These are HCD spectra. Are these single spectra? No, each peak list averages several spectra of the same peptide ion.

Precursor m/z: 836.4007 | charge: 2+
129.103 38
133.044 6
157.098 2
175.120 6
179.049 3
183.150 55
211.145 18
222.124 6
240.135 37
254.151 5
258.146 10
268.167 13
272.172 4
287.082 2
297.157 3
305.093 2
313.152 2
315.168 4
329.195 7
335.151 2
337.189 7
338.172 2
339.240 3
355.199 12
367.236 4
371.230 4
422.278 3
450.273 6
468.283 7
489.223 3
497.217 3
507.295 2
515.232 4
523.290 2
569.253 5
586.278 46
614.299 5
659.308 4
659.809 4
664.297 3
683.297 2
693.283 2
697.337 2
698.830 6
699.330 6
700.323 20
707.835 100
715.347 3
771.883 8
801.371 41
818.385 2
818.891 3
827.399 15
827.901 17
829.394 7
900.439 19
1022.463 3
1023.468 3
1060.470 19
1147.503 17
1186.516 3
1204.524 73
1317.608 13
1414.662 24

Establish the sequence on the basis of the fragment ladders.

The precursor, m/z 836.4007 with charge state 2+, has neutral mass 1670.787 Da.

y series, read from the C-terminus, beginning at water plus a proton (19.018):
y1 175.120: +156.102 = R
y2 272.172: +97.052 = P
y3 329.195: +57.023 = G
y(n) 489.223: +160.028 = a gap, perhaps C + G
y(n) 586.278: +97.055 = P
y(n) 700.323: +114.045 = N
y(n) 801.371: +101.048 = T
y(n) 900.439: +99.068 = V
y(n) 1060.470: +160.031 = a gap, perhaps C + G
y(n) 1147.503: +87.033 = S
y(n) 1204.524: +57.021 = G
y(n) 1317.608: +113.084 = L/I
y(n) 1414.662: +97.054 = P
Step from the final y ion to the whole peptide (MH+): 257.13 = a gap, perhaps A + W, or E + K, or R + T

b series, read from the N-terminus, beginning at a proton (1.007):
b2 258.146: +257.139 = a gap, perhaps E + K, or R + T
b3 355.199: +97.053 = P
b4 468.283: +113.084 = L/I

These steps get as far as <257.139>PLGS<160.031>VTNP<160.028>GPR, leaving the gaps open. L is written for L/I.

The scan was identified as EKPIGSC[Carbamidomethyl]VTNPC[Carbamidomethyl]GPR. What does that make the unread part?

Gap 257.139 -> EK (257.138)
Gap 160.031 -> C[Carbamidomethyl] (160.031)
Gap 160.028 -> C[Carbamidomethyl] (160.031)
The whole peptide comes to 1670.787 Da, against 1670.787 measured.

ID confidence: confident, 99%
Fragment assignments:
133.044 → imm C(cam)
175.120 → y1+
183.150 → PI-CO internal
211.145 → PI internal
240.135 → b2-H2O+
258.146 → b2+
268.167 → PIG internal
272.172 → y2+
287.082 → GSC[Carbamidomethyl]-H2O internal
297.157 → VTN-H2O internal
305.093 → GSC[Carbamidomethyl] internal
313.152 → TNP internal
315.168 → VTN internal
329.195 → y3+
337.189 → b3-H2O+
338.172 → b3-NH3+
339.240 → KPI internal
355.199 → b3+
450.273 → b4-H2O+
468.283 → b4+
489.223 → y4+
507.295 → b5-H2O+
515.232 → PIGSC[Carbamidomethyl] internal
569.253 → y5-NH3+
586.278 → y5+
614.299 → PIGSC[Carbamidomethyl]V internal
659.308 → y12++
659.809 → y12++ isotope
683.297 → y6-NH3+
698.830 → y13-H2O++
699.330 → y13-H2O++ isotope
700.323 → y6+
707.835 → y13++
771.883 → y14++
801.371 → y7+
827.399 → prec-H2O++
827.901 → prec-H2O++ isotope
900.439 → y8+
1060.470 → y9+
1147.503 → y10+
1186.516 → y11-H2O+
1204.524 → y11+
1317.608 → y12+
1414.662 → y13+